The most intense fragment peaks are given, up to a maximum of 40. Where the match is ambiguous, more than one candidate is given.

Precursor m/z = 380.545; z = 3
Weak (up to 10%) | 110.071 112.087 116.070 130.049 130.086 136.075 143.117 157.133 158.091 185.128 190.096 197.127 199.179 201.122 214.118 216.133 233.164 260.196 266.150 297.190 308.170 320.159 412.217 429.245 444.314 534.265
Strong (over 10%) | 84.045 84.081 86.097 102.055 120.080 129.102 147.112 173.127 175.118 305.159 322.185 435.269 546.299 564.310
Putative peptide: SKVNFEIFR
Match probability: 99%
Elemental formula: C53H82N14O14
Theoretical neutral mass: 1138.6135 Da
Explained intensity: 73%
Backbone bonds with an ion: 6 of 8
Protein: Iron starvation induced protein (ISIP2A, B7FYL2)
Species: Phaeodactylum tricornutum
Observed mass: 1138.613 Da
Order not shown by the fragments: S1-K2, V3-N4
Fragment ions: 175.118 (y1 +R) | 322.185 (y2 +F) | 435.269 (y3 +I) | 564.310 (y4 +E) | 216.133 (b2 +SK) | 429.245 (b4 +VN) | 158.091 (y1-NH3) | 305.159 (y2-NH3) | 546.299 (y4-H2O) | 297.190 (b3-H2O) | 412.217 (b4-NH3) | 214.118 (int(VN)) | 84.045 (immonium E-H2O) | 84.081 (immonium K-NH3) | 86.097 (immonium L/I) | 102.055 (immonium E) | 112.087 (immonium R-NH3) | 120.080 (immonium F)

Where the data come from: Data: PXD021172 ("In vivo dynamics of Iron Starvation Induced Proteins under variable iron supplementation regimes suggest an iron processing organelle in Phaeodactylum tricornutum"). The sample was sourced from Phaeodactylum tricornutum. Sample conditions: material: cells. The digest was prepared with trypsin. Instrument for these spectra: Q Exactive Plus.